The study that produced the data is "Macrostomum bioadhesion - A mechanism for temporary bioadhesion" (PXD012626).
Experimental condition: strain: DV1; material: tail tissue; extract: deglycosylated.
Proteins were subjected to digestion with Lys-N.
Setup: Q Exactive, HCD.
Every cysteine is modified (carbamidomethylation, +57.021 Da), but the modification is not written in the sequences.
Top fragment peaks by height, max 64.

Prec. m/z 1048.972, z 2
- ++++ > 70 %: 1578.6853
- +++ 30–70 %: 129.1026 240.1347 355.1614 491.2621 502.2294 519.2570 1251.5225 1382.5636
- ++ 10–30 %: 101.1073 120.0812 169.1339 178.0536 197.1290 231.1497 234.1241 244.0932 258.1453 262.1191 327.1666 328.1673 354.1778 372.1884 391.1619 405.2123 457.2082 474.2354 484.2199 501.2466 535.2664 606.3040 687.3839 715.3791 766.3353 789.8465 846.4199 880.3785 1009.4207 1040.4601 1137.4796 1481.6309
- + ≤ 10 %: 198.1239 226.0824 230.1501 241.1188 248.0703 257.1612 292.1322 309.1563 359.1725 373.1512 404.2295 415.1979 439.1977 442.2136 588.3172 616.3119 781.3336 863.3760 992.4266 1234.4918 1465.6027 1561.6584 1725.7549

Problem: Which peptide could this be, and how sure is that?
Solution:
1. KENFPVMNQENCARSCL | 0.99

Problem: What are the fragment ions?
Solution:
ion	m/z
a1+	101.1073
imm F	120.0812
internal-PV-CO	169.1339
internal-PV	197.1290
internal-EN-H2O	226.0824
a2+	230.1501
internal-NF-CO	234.1241
b2-H2O+	240.1347
b2-NH3+	241.1188
internal-EN	244.0932
internal-SC	248.0703
b2+	258.1453
internal-NF	262.1191
y2+	292.1322
internal-PVM	328.1673
b3-H2O+	354.1778
b3-NH3+	355.1614
internal-NFP	359.1725
b3+	372.1884
internal-ENF-H2O	373.1512
internal-ENF	391.1619
internal-PVMN	442.2136
a4+	491.2621
b4-H2O+	501.2466
b4-NH3+	502.2294
b4+	519.2570
y4+	535.2664
a5+	588.3172
y5+	606.3040
b5+	616.3119
a6+	687.3839
b6+	715.3791
y6+	766.3353
y13-NH3++	781.3336
y13++	789.8465
b7+	846.4199
y14++	863.3760
y7+	880.3785
y8+	1009.4207
parent-NH3++	1040.4601
y9+	1137.4796
y10-NH3+	1234.4918
y10+	1251.5225
y11+	1382.5636
y12+	1481.6309
y13-NH3+	1561.6584
y13+	1578.6853
y14+	1725.7549

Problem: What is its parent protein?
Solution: WSC domain-containing protein (BOX15_Mlig024181g1, A0A267DDF4), residues 94 to 110 (other genes whose proteins hold it: 1).

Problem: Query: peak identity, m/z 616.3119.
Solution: The peak at m/z 616.3119 belongs to b5+, i.e. the first 5 residues (KENFP), charge 1+.